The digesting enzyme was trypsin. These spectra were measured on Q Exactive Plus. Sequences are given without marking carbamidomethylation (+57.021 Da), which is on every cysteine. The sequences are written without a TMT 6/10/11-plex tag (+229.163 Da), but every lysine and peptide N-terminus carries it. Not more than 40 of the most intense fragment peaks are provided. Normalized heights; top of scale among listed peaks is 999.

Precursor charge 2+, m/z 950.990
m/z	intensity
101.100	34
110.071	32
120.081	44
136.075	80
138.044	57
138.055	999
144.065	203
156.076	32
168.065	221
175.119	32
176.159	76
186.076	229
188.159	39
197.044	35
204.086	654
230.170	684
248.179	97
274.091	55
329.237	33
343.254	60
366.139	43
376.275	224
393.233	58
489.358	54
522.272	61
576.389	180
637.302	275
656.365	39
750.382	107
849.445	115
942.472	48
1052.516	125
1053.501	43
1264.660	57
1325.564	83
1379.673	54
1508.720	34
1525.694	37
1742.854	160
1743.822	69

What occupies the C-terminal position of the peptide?
Lysine [K].

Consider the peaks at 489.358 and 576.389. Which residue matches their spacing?
Difference 87.031, in line with serine (S) (residue mass 87.032).

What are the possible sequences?
YEDLVSNCDSLK
Conf.: 0.99
Competing matches: none close

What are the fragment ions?
230.170 cleaved tag, 637.302 b(3), 376.275 y(1), 576.389 y(3), 1052.516 y(7), 849.445 b(5), 750.382 b(4), 1325.564 b(9), 136.075 immonium Y, 522.272 b(2), 393.233 b(1), 1264.660 y(9), 489.358 y(2), 1379.673 y(10), 942.472 parent-17^2+, 1525.694 b(11), 1508.720 y(11)

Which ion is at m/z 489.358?
m/z 489.358 is y(2): the last 2 residues (LK), charge 1+.

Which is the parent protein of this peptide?
Cysteine-rich secretory protein 3 (CRISP3, O19010), residues 209 to 220; it is shared, with other genes numbering 1.

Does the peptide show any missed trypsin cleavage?
Zero.